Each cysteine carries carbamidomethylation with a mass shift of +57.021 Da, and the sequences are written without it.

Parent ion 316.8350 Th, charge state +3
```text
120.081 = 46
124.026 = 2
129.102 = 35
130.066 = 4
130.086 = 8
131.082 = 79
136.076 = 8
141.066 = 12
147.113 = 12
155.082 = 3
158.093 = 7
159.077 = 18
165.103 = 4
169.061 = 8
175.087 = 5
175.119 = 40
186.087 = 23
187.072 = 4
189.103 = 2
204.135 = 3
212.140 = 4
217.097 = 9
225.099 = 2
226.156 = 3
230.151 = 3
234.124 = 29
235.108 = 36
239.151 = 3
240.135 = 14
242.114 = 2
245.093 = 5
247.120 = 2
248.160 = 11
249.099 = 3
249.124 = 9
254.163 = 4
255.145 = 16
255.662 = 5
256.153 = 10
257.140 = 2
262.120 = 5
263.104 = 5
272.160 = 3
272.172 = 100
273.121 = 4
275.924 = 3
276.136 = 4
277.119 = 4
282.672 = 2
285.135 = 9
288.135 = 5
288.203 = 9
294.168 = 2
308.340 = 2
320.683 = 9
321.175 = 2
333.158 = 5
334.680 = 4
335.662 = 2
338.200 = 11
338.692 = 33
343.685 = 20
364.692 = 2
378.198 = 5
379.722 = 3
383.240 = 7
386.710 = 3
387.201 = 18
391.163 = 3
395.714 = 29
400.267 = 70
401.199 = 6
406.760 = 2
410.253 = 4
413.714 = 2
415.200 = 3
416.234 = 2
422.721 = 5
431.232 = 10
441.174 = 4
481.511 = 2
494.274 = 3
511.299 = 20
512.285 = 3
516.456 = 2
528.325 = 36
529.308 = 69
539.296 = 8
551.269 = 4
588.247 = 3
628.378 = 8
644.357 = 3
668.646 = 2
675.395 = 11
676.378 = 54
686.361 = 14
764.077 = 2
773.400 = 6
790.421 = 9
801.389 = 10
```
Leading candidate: SANFQ(deam)KPR
Assignment confidence: almost certain
Modified residues: deamidation on Q5
Mass error: +0.7 ppm
Explained intensity: 63%
Bond coverage: 7 of 7
Source protein: Myosin-7 (MYH7, P12883)
Residues: 560-567
Taxon: Homo sapiens
Neutral mass: 947.483 Da
Residues the ladder does not order: none
Peak annotations:
m/z 272.172: y2
m/z 131.082: a2
m/z 400.267: y3
m/z 529.308: y4
m/z 676.378: y5
m/z 120.081: imm. F
m/z 175.119: y1
m/z 338.692: y5^2
m/z 395.714: y6^2
m/z 234.124: internal-NF-28
m/z 186.087: internal-AN
m/z 511.299: y4-18
m/z 159.077: b2
m/z 387.201: y6-17^2
m/z 255.145: y2-17
m/z 141.066: b2-18
m/z 431.232: y7^2
m/z 790.421: y6
m/z 249.124: internal-FQ(deam)-28
m/z 383.240: y3-17
m/z 158.093: y1-17
m/z 773.400: y6-17
m/z 422.721: y7-17^2
m/z 262.120: internal-NF
m/z 333.158: internal-ANF
m/z 254.163: y2-18
m/z 273.121: b3
m/z 277.119: internal-FQ(deam)
m/z 512.285: y4-17
m/z 226.156: internal-KP
m/z 391.163: internal-NFQ(deam)

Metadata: The sample comes from Homo sapiens. The sample: clinical group: histologically normal; time: fetal; material: heart; extract: basic reversed-phase peptide fractionation; method: basic reversed-phase fractionation, LTQ Orbitrap Elite; fraction: 01. The protease used was trypsin. The method of fragmentation was HCD.